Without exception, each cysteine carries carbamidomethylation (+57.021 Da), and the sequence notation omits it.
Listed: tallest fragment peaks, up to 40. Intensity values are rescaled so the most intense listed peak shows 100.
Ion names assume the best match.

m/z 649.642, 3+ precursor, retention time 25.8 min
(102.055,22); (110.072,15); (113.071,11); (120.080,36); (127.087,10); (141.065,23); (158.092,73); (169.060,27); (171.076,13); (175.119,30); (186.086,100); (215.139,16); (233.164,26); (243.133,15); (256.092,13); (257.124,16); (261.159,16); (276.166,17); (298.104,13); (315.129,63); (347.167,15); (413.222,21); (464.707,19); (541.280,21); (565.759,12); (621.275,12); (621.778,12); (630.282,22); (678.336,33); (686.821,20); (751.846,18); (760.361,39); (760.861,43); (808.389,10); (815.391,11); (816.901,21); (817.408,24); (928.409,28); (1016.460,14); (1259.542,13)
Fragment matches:
immonium E: 102.055
immonium H: 110.072
immonium F: 120.080
a(2): 158.092
b(2)-NH3: 169.060
y(1): 175.119
b(2): 186.086
int EI-CO: 215.139
int IF-CO: 233.164
int EI: 243.133
int IF: 261.159
y(2): 276.166
b(3)-NH3: 298.104
b(3): 315.129
y(3): 413.222
y(4): 541.280
y(9)(2+): 565.759
y(10)-H2O(2+): 621.275
y(10)-NH3(2+): 621.778
y(10)(2+): 630.282
y(5): 678.336
y(11)(2+): 686.821
y(12)-NH3(2+): 751.846
y(12)(2+): 760.361
y(12)(2+) iso1: 760.861
y(13)-NH3(2+): 808.389
y(6): 815.391
y(13)(2+): 816.901
b(7): 817.408
y(8): 1016.460
y(10): 1259.542
Putative peptide: NAEIFIENSNHHQHTR
Match confidence: 99%
Modifications: none | Theoretical neutral mass: 1945.9143 Da | Explained intensity: 85% | Bond coverage: 13 of 15 | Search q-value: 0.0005

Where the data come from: Proteins were proteolysed with trypsin. The mass spectrometer used was Q Exactive, with HCD as the fragmentation method.